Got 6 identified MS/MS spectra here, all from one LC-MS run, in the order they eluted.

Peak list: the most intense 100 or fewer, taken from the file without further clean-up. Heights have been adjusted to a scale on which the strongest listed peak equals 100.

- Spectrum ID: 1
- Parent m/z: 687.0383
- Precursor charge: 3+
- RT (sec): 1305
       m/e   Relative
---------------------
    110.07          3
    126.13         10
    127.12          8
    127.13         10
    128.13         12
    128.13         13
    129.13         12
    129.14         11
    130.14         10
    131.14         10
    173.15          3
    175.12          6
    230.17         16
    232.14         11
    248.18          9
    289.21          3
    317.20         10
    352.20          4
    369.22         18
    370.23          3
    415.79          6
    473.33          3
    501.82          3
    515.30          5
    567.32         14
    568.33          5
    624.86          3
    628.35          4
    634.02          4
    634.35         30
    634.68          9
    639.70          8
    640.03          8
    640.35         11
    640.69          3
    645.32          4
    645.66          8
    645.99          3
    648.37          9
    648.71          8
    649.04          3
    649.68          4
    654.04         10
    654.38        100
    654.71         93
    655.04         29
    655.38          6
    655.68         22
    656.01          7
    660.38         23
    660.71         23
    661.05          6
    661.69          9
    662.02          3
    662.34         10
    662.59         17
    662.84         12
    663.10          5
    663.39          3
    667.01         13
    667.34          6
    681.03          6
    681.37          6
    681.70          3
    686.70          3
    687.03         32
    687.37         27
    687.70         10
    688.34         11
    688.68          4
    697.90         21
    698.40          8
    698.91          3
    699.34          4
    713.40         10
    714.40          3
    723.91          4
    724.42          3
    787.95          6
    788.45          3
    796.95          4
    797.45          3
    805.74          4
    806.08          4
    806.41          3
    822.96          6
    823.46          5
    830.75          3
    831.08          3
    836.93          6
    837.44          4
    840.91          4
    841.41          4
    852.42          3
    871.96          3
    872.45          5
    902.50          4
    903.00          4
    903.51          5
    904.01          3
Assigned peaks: 175.12 y1 +R, 369.22 y3 +PP, 567.32 y5 +PT, 871.96 y14^2+, 317.20 b1 +[TMT6plex]-S, 515.30 b3 +PT, 713.40 b5 +PT, 663.39 b9^2+, 352.20 y3-NH3, 624.86 y10-H3PO4^2+, 723.91 y12-H3PO4^2+, 822.96 y14-H3PO4^2+, 697.90 b10-H3PO4^2+, 796.95 b12-H3PO4^2+, 836.93 b12-H2O^2+, 289.21 a1, 654.38 prec-H3PO4^3+, 681.03 prec-H2O^3+, 687.03 prec^3+, 230.17 whole tag, 126.13 reporter ion, 127.12 reporter ion, 127.13 reporter ion, 128.13 reporter ion, 128.13 reporter ion, 129.13 reporter ion, 129.14 reporter ion, 130.14 reporter ion, 131.14 reporter ion, 370.23 y3 isotope, 568.33 y5 isotope, 654.71 prec-H3PO4^3+ isotope, 655.04 prec-H3PO4^3+ 2nd isotope, 655.38 prec-H3PO4^3+ 3rd isotope, 681.37 prec-H2O^3+ isotope, 681.70 prec-H2O^3+ 2nd isotope, 687.37 prec^3+ isotope, 687.70 prec^3+ 2nd isotope, 698.40 b10-H3PO4^2+ isotope, 698.91 b10-H3PO4^2+ 2nd isotope, 714.40 b5 isotope, 724.42 y12-H3PO4^2+ isotope, 797.45 b12-H3PO4^2+ isotope, 823.46 y14-H3PO4^2+ isotope, 837.44 b12-H2O^2+ isotope, 872.45 y14^2+ isotope
Suggested sequence: [TMT6plex]-SPTPTPASK[TMT6plex]S[Phospho]PTPPR [high]
Modifications: a TMT 6/10/11-plex tag on the N-terminus, a TMT 6/10/11-plex tag on K9 and phosphorylation on S10; Bond coverage: 7 of 14; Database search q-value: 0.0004; Source protein: Myomesin 2a (myom2a, E7EYE1)

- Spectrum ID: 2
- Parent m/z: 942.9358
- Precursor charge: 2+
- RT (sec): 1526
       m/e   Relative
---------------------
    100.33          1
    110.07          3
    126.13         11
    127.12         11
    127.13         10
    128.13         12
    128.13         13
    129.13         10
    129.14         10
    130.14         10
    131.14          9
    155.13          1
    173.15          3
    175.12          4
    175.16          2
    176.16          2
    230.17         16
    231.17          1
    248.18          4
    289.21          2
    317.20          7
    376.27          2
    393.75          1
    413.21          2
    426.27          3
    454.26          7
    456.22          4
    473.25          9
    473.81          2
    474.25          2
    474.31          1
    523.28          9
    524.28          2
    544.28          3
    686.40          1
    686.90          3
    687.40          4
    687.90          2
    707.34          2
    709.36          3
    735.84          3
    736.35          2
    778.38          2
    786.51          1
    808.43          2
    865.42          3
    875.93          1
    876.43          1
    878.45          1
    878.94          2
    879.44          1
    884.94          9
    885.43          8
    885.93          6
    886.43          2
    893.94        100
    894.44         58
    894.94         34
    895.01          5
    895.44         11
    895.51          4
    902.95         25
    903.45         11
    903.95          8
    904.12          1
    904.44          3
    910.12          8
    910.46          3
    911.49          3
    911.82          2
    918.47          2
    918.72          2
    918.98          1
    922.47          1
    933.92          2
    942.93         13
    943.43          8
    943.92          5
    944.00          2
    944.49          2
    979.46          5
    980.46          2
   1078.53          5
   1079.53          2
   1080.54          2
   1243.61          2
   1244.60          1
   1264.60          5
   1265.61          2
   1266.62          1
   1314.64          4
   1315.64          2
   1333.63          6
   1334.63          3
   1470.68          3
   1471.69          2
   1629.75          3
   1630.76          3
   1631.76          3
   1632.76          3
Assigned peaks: 175.12 y1 +R, 473.25 y5, 544.28 y6 +A, 707.34 y7 +Y, 778.38 y8 +A, 865.42 y9 +S, 979.46 y10 +N, 1078.53 y11 +V, 1264.60 y12 +W, 317.20 b1 +[TMT6plex]-S, 454.26 b2 +H, 456.22 y5-NH3, 1333.63 y13-H3PO4, 1470.68 y14-H3PO4, 735.84 y14-H3PO4^2+, 523.28 b3-H3PO4, 709.36 b4-H3PO4, 808.43 b5-H3PO4, 922.47 b6-H3PO4, 1080.54 b8-H3PO4, 1243.61 b9-H3PO4, 1314.64 b10-H3PO4, 289.21 a1, 426.27 a2, 893.94 prec-H3PO4^2+, 933.92 prec-H2O^2+, 942.93 prec^2+, 110.07 imm. H, 230.17 whole tag, 126.13 reporter ion, 127.12 reporter ion, 127.13 reporter ion, 128.13 reporter ion, 128.13 reporter ion, 129.13 reporter ion, 129.14 reporter ion, 130.14 reporter ion, 131.14 reporter ion, 231.17 whole tag isotope, 474.25 y5 isotope, 524.28 b3-H3PO4 isotope, 736.35 y14-H3PO4^2+ isotope, 894.44 prec-H3PO4^2+ isotope, 894.94 prec-H3PO4^2+ 2nd isotope, 895.44 prec-H3PO4^2+ 3rd isotope, 943.43 prec^2+ isotope, 980.46 y10 isotope, 1079.53 y11 isotope, 1244.60 b9-H3PO4 isotope, 1265.61 y12 isotope, 1266.62 y12 2nd isotope, 1315.64 b10-H3PO4 isotope, 1334.63 y13-H3PO4 isotope, 1471.69 y14-H3PO4 isotope
Suggested sequence: [TMT6plex]-SHS[Phospho]WVNSAYAPGGSR [high]
Modifications: a TMT 6/10/11-plex tag on the N-terminus and phosphorylation on S3; Bond coverage: 11 of 14; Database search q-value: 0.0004; Source protein: Dedicator of cytokinesis protein 7 isoform X1 (dock6, A0AB32TJM6)

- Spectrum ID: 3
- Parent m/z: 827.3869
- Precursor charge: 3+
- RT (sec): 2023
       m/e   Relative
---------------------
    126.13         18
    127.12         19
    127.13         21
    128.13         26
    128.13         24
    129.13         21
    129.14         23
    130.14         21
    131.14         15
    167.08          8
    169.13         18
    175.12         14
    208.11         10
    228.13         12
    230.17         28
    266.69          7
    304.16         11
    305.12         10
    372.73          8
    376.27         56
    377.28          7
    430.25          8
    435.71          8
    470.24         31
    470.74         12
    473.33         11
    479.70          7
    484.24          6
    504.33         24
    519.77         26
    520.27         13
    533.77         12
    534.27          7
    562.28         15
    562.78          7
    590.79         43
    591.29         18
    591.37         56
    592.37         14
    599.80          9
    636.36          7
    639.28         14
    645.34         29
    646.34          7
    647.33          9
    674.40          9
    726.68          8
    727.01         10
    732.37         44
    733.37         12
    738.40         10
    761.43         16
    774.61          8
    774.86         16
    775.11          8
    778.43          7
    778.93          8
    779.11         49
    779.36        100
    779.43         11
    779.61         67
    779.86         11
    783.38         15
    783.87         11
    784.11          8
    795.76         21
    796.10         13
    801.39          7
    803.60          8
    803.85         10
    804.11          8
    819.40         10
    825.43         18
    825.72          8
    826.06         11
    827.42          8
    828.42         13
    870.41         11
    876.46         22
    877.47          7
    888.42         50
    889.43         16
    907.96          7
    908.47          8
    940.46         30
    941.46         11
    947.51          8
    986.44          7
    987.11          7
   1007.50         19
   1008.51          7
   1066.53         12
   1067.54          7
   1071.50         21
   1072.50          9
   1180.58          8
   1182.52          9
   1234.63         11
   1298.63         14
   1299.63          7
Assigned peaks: 376.27 y1 +K[TMT6plex], 504.33 y2 +Q, 591.37 y3 +S, 738.40 y4 +M[Oxidation], 825.43 y5 +S, 940.46 y6 +D, 1071.50 y7 +M, 1298.63 y10 +GGL, 430.25 b2 +[TMT6plex]-EA, 645.34 b4 +TN, 732.37 b5 +S, 819.40 b6 +S, 1182.52 b9 +S[Phospho]PV, 674.40 y4-CH4SO, 761.43 y5-CH4SO, 876.46 y6-CH4SO, 1007.50 y7-CH4SO, 1234.63 y10-CH4SO, 801.39 b6-H2O, 888.42 b7-H3PO4, 228.13 int GGL, 230.17 whole tag, 126.13 reporter ion, 127.12 reporter ion, 127.13 reporter ion, 128.13 reporter ion, 128.13 reporter ion, 129.13 reporter ion, 129.14 reporter ion, 130.14 reporter ion, 131.14 reporter ion, 377.28 y1 isotope, 592.37 y3 isotope, 646.34 b4 isotope, 733.37 b5 isotope, 877.47 y6-CH4SO isotope, 889.43 b7-H3PO4 isotope, 941.46 y6 isotope, 1008.51 y7-CH4SO isotope, 1072.50 y7 isotope, 1299.63 y10 isotope
Suggested sequence: [TMT6plex]-EATNSSS[Phospho]PVGGLMDSM[Oxidation]SQK[TMT6plex] [high]
Modifications: a TMT 6/10/11-plex tag on the N-terminus, phosphorylation on S7, oxidation on M16 and a TMT 6/10/11-plex tag on K19; Bond coverage: 12 of 18; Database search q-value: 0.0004; Source protein: Signal transducer and activator of transcription 5A isoform X1 (stat5a, A0AC58IGS6)

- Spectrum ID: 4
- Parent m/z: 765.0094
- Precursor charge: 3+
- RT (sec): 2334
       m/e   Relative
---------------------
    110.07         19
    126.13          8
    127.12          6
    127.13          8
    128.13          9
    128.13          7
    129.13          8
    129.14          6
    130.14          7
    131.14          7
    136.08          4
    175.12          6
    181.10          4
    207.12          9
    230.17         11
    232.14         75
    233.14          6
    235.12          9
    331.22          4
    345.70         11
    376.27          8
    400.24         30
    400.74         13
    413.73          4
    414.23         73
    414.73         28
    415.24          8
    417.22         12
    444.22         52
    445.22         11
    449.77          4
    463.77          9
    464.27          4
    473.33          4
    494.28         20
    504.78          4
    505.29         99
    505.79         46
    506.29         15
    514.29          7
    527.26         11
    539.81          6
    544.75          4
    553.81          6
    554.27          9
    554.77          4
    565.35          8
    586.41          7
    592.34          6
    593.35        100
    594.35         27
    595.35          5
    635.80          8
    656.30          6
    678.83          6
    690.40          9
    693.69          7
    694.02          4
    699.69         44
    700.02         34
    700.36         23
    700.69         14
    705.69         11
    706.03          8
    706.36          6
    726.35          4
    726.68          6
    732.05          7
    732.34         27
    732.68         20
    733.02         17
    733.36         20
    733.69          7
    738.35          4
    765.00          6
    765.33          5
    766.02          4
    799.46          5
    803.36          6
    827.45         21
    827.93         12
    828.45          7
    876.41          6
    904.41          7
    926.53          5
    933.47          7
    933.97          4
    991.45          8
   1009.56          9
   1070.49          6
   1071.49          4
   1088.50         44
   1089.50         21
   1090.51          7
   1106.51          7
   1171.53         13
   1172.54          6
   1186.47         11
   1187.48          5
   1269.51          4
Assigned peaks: 175.12 y1 +R, 232.14 y2 +G, 444.22 y4 +PD, 1186.47 y10, 331.22 b1 +[TMT6plex]-T, 494.28 b2 +Y, 593.35 b3 +V, 690.40 b4 +P, 827.45 b5 +H, 414.23 b5^2+, 926.53 b6 +V, 463.77 b6^2+, 554.27 b7^2+ +T[Phospho], 527.26 y5-H3PO4, 656.30 y6-H3PO4, 803.36 y7-H3PO4, 904.41 y8-H3PO4, 991.45 y9-H3PO4, 1088.50 y10-H3PO4, 544.75 y10-H3PO4^2+, 1269.51 y11-H3PO4, 1009.56 b7-H3PO4, 505.29 b7-H3PO4^2+, 553.81 b8-H3PO4^2+, 876.41 b13-H3PO4^2+, 565.35 a3, 799.46 a5, 732.34 prec-H3PO4^3+, 765.00 prec^3+, 207.12 int PH-CO, 235.12 int PH, 110.07 imm. H, 136.08 imm. Y, 230.17 whole tag, 126.13 reporter ion, 127.12 reporter ion, 127.13 reporter ion, 128.13 reporter ion, 128.13 reporter ion, 129.13 reporter ion, 129.14 reporter ion, 130.14 reporter ion, 131.14 reporter ion, 233.14 y2 isotope, 414.73 b5^2+ isotope, 415.24 b5^2+ 2nd isotope, 445.22 y4 isotope, 464.27 b6^2+ isotope, 505.79 b7-H3PO4^2+ isotope, 506.29 b7-H3PO4^2+ 2nd isotope, 554.77 b7^2+ isotope, 594.35 b3 isotope, 595.35 b3 2nd isotope, 732.68 prec-H3PO4^3+ isotope, 733.02 prec-H3PO4^3+ 2nd isotope, 733.36 prec-H3PO4^3+ 3rd isotope, 765.33 prec^3+ isotope, 828.45 b5 isotope, 1089.50 y10-H3PO4 isotope, 1090.51 y10-H3PO4 2nd isotope, 1187.48 y10 isotope
Suggested sequence: [TMT6plex]-TYVPHVT[Phospho]PSTFET[Phospho]PDGR [high]
Modifications: a TMT 6/10/11-plex tag on the N-terminus, phosphorylation on T7 and phosphorylation on T13; Bond coverage: 10 of 16; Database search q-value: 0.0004; Source protein: Ess-2-splicing factor homolog (ess2, F1QAX0)

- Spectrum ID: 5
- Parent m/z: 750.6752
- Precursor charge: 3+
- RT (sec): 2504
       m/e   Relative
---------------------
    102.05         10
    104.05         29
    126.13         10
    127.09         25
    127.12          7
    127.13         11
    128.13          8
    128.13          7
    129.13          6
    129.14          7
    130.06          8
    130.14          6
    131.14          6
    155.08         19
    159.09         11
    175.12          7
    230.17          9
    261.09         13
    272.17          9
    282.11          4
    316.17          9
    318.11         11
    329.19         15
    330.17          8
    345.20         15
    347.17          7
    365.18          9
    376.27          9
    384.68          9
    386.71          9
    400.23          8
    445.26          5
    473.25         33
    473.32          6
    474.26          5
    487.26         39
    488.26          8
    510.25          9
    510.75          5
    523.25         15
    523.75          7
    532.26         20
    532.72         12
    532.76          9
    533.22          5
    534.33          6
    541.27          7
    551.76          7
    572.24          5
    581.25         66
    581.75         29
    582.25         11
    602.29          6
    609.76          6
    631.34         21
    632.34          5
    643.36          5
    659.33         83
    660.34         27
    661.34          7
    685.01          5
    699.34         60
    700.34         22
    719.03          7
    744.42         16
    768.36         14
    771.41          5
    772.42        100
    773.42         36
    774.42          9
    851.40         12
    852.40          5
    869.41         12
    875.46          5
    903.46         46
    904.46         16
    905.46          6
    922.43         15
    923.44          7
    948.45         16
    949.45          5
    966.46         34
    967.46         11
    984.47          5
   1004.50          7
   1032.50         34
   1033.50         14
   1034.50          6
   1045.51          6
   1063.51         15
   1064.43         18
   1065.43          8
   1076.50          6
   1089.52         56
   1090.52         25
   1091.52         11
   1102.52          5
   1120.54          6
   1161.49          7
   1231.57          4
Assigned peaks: 175.12 y1 +R, 272.17 y2 +P, 329.19 y3 +G, 400.23 y4 +A, 487.26 y5 +S, 602.29 y6 +D, 699.34 y7 +P, 1064.43 y10 +PTS[Phospho], 532.72 y10^2+, 1161.49 y11 +P, 581.25 y11^2+, 609.76 y12^2+ +G, 345.20 b1 +[TMT6plex]-D, 473.25 b2 +Q, 659.33 b3 +W, 772.42 b4 +L, 903.46 b5 +M, 1032.50 b6 +E, 1089.52 b7 +G, 768.36 y8-H3PO4, 384.68 y8-H3PO4^2+, 869.41 y9-H3PO4, 966.46 y10-H3PO4, 1063.51 y11-H3PO4, 532.26 y11-H3PO4^2+, 572.24 y11-H2O^2+, 1120.54 y12-H3PO4, 445.26 a2, 631.34 a3, 744.42 a4, 875.46 a5, 1004.50 a6, 127.09 int GP-CO, 155.08 int GP, 261.09 int ME, 318.11 int MEG, 102.05 imm. E, 104.05 imm. M, 159.09 imm. W, 230.17 whole tag, 126.13 reporter ion, 127.12 reporter ion, 127.13 reporter ion, 128.13 reporter ion, 128.13 reporter ion, 129.13 reporter ion, 129.14 reporter ion, 130.14 reporter ion, 131.14 reporter ion, 474.26 b2 isotope, 488.26 y5 isotope, 532.76 y11-H3PO4^2+ isotope, 533.22 y10^2+ isotope, 581.75 y11^2+ isotope, 582.25 y11^2+ 2nd isotope, 632.34 a3 isotope, 660.34 b3 isotope, 661.34 b3 2nd isotope, 700.34 y7 isotope, 773.42 b4 isotope, 774.42 b4 2nd isotope, 904.46 b5 isotope, 905.46 b5 2nd isotope, 967.46 y10-H3PO4 isotope, 1033.50 b6 isotope, 1034.50 b6 2nd isotope, 1065.43 y10 isotope, 1090.52 b7 isotope, 1091.52 b7 2nd isotope
Suggested sequence: [TMT6plex]-DQWLMEGPPTS[Phospho]PDSAGPR [high]
Modifications: a TMT 6/10/11-plex tag on the N-terminus and phosphorylation on S11; Bond coverage: 15 of 17; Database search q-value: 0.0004; Source protein: Paralemmin-3 (palm3, A1A5V2)

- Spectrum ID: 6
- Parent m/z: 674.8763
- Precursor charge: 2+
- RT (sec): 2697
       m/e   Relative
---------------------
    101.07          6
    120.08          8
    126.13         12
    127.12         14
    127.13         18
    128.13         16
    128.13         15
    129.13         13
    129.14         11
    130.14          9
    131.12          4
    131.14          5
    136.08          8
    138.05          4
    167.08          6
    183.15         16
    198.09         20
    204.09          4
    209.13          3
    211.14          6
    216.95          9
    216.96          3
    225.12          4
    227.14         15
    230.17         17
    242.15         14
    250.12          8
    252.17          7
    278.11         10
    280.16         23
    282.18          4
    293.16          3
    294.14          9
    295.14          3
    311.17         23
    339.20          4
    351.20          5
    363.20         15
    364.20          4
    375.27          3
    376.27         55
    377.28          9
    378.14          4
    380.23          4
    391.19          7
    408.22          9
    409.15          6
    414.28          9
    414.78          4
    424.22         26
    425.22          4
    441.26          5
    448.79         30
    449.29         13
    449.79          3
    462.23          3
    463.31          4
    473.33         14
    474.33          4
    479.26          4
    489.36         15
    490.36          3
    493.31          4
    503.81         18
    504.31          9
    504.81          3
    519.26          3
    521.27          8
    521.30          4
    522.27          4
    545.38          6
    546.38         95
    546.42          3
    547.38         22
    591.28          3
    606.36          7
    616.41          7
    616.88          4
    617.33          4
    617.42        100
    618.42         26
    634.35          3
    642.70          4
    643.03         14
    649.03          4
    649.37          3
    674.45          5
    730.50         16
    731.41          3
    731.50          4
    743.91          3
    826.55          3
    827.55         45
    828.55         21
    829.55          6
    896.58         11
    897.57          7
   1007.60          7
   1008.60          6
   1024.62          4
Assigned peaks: 376.27 y1 +K[TMT6plex], 489.36 y2 +L, 546.38 y3 +G, 617.42 y4 +A, 730.50 y5 +I, 827.55 y6 +P, 414.28 y6^2+, 227.14 b2 +[Acetyl]-AL, 896.58 y7-H3PO4, 448.79 y7-H3PO4^2+, 1024.62 y8-H3PO4, 209.13 b2-H2O, 424.22 b4-H3PO4, 521.27 b5-H3PO4, 634.35 b6-H3PO4, 183.15 int PI-CO, 211.14 int PI, 242.15 int LQ, 282.18 int PIA, 339.20 int PIAG, 378.14 int S[Phospho]PI, 409.15 int LQS[Phospho], 101.07 imm. Q, 230.17 whole tag, 126.13 reporter ion, 127.12 reporter ion, 127.13 reporter ion, 128.13 reporter ion, 128.13 reporter ion, 129.13 reporter ion, 129.14 reporter ion, 130.14 reporter ion, 131.14 reporter ion, 377.28 y1 isotope, 414.78 y6^2+ isotope, 425.22 b4-H3PO4 isotope, 449.29 y7-H3PO4^2+ isotope, 449.79 y7-H3PO4^2+ 2nd isotope, 490.36 y2 isotope, 522.27 b5-H3PO4 isotope, 547.38 y3 isotope, 618.42 y4 isotope, 731.50 y5 isotope, 828.55 y6 isotope, 829.55 y6 2nd isotope, 897.57 y7-H3PO4 isotope
Suggested sequence: [Acetyl]-ALQS[Phospho]PIAGLK[TMT6plex] [high]
Modifications: acetylation on the N-terminus, phosphorylation on S4 and a TMT 6/10/11-plex tag on K10; Bond coverage: 7 of 9; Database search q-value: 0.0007; Source protein: DNA helicase B (helb, B0UYS3)

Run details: The sample material stems from Danio rerio. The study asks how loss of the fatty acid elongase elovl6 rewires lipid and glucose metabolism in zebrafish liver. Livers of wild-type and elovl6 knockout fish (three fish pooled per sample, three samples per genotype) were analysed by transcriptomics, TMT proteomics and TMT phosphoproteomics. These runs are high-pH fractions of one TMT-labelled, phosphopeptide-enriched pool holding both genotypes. Liver lysis in 8 M urea, trypsin digestion, TMT labelling and pooling, high-pH reverse-phase fractionation into 6 fractions, IMAC phosphopeptide enrichment; nanoLC (EASY-nLC 1000) Q Exactive Plus DDA, HCD. Experimental condition: material: liver; extract: IMAC phosphopeptide enrichment; tmt mix: wild type and elovl6 knockout livers. Digest: trypsin. The instrument in this experiment was Q Exactive Plus; ions were fragmented by HCD.